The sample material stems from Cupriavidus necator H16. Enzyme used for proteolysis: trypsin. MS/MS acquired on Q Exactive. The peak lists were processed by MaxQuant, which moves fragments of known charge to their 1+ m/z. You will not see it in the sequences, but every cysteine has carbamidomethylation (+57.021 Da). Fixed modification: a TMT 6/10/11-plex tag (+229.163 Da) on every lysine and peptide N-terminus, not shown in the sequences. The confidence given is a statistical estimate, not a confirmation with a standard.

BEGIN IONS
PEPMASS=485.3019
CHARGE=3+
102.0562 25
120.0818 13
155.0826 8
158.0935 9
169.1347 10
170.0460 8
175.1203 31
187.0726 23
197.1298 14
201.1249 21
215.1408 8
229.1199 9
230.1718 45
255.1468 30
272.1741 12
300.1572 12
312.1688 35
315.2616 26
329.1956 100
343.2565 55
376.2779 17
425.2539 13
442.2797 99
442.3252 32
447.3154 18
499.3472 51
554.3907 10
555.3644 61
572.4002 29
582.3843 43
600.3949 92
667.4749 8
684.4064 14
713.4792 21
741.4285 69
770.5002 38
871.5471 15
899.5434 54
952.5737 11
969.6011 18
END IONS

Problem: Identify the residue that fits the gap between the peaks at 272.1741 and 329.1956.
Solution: Here the gap is 57.0215, a match for glycine (G) with its residue mass of 57.0215.

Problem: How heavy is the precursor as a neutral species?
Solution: Mass (neutral) 1452.884 Da, computed as (m/z − 1.00728) × 3.

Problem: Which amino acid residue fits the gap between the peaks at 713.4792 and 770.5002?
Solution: Gap: 57.0210 | Match: glycine (G) | Residue mass: 57.0215

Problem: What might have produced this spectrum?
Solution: {"IVGTLGQ(deam)ILGPR": "99%"}

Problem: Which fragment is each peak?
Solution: 329.1956 is y3, 442.2797 is y4, 600.3949 is b4, 741.4285 is y7, 555.3644 is y5, 343.2565 is b1, 899.5434 is b7, 499.3472 is b3, 230.1718 is whole tag, 582.3843 is b4-H2O, 770.5002 is b6, 312.1688 is y3-NH3, 442.3252 is b2, 175.1203 is y1, 255.1468 is y2-NH3, 572.4002 is a4, 315.2616 is a1, 187.0726 is int(GQ(deam)), 713.4792 is b5, 871.5471 is a7, 684.4064 is y6, 197.1298 is int(TL-H2O), 425.2539 is y4-NH3, 272.1741 is y2, 300.1572 is int(LGQ(deam)), 158.0935 is y1-NH3, 155.0826 is int(GP), 215.1408 is int(TL)